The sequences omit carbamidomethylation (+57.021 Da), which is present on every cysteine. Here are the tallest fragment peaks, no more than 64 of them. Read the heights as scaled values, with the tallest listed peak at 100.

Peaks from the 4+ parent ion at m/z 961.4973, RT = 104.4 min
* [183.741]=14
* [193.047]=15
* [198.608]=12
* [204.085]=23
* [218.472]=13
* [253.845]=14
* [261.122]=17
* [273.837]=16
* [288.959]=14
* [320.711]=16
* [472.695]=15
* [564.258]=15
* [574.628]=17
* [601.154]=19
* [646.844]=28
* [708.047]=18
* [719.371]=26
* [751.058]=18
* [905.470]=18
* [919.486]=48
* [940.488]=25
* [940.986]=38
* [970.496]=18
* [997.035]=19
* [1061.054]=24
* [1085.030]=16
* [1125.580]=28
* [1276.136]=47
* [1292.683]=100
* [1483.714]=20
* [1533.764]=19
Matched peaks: none
Best match: not identified
Observed mass: 3841.960 Da

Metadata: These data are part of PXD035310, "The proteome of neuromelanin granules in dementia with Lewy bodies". The origin of the sample is Homo sapiens. The proteins had been digested by trypsin. Instrument = Orbitrap Fusion Lumos; fragmentation = HCD.